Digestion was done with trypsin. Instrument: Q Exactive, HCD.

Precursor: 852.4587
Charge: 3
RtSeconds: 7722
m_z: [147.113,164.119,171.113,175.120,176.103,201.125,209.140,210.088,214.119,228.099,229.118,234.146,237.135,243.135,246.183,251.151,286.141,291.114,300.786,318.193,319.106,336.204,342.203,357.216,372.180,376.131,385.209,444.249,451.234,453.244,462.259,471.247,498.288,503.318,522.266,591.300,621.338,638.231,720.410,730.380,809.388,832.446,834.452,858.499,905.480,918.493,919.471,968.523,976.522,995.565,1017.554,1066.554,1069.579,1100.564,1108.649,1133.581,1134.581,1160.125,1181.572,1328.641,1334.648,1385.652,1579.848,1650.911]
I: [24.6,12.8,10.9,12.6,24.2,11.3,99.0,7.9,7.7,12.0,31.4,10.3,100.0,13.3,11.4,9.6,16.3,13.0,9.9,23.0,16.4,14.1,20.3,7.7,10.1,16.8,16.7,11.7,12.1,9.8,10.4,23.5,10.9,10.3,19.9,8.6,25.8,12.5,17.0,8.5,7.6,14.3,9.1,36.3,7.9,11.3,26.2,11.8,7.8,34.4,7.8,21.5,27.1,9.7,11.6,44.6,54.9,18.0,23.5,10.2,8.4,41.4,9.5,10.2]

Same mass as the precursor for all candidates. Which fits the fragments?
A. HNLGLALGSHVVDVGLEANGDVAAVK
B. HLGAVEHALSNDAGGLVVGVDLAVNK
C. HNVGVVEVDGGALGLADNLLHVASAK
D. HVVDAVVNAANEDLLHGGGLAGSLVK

Answer: D
b and y ions with a match: 2 for A, 2 for B, 2 for C and 23 for D.

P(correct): 0.99
Peak assignments: y1 (147.113); int. AV (171.113); int. SL (201.125); a2 (209.140); int. VN (214.119); int. DL (229.118); b2 (237.135); y2 (246.183); int. LH (251.151); int. VDA (286.141); b3-H2O (318.193); b3 (336.204); int. DLL (342.203); int. GSLV (357.216); int. VVDA (385.209); b4 (451.234); b9++ (453.244); int. EDLL (471.247); y11++ (498.288); y5 (503.318); b5 (522.266); b6 (621.338); b7 (720.410); b8 (834.452); y10 (858.499); b9 (905.480); y19++ (918.493); b10 (976.522); y11 (995.565); y21++ (1017.554); y12 (1108.649); y24++ (1160.125); b13 (1334.648); y16 (1579.848); y17 (1650.911)